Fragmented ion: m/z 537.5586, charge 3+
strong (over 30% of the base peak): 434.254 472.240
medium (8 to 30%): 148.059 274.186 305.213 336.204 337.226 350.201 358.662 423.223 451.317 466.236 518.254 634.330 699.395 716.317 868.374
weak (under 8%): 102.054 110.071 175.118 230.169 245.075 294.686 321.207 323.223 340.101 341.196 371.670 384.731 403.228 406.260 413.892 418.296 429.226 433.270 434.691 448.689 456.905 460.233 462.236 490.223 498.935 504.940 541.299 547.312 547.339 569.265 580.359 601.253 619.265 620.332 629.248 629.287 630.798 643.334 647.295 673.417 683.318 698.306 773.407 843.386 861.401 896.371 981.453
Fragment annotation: y1 = 148.059; y4 = 490.223; y5 = 619.265; y6 = 716.317; y6++ = 358.662; b1 = 434.254; b2 = 547.339; y5-H2O = 601.253; y6-H2O = 698.306; b9-H3PO4++ = 683.318; a1 = 406.260; int. PERGE = 569.265; E immonium = 102.054; cleaved tag = 305.213
ID: (tmtpro)-ELS(ph)T(ph)PERGEE
Confidence in the match: 0.99
Molecular formula: C54[13C]7H102N14[15N]2O30P2
Theoretical neutral mass: 1609.6599 Da
Precursor error: -3.6 ppm
Share of listed intensity explained: 26%
Backbone bonds with an ion: 6 of 9
Observed mass: 1609.654 Da

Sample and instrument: The sample: fraction: 1. Digestion of the proteins employed trypsin. For these spectra the fragmentation method was HCD.